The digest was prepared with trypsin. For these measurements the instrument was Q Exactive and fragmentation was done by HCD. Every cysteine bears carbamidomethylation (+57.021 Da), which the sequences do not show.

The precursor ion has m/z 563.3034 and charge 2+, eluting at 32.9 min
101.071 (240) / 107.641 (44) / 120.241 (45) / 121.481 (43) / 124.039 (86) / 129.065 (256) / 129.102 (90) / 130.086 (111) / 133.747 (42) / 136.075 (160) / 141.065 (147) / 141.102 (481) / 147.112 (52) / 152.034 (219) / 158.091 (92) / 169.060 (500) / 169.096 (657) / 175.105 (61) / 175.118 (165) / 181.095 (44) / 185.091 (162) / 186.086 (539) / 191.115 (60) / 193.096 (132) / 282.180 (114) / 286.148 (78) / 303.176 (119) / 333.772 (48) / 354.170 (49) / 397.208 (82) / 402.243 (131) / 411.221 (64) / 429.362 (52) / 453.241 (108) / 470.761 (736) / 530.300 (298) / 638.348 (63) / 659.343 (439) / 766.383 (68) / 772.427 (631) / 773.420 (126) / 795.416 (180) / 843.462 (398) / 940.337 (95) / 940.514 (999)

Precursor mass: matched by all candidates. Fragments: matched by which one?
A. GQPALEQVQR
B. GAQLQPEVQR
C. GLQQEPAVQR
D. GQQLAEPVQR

Choose A, GQPALEQVQR. b and y ions matched: 10 for A, 4 for B, 3 for C and 6 for D.

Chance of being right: 99%
Ions assigned: 101.071 immonium Q, 141.102 int PA-28, 158.091 a2, 169.060 b2-17, 169.096 int PA, 175.118 y1, 186.086 b2, 282.180 int PAL, 286.148 y2-17, 303.176 y2, 402.243 y3, 411.221 int PALE, 470.761 y8^2, 530.300 y4, 638.348 int PALEQV, 659.343 y5, 772.427 y6, 843.462 y7, 940.514 y8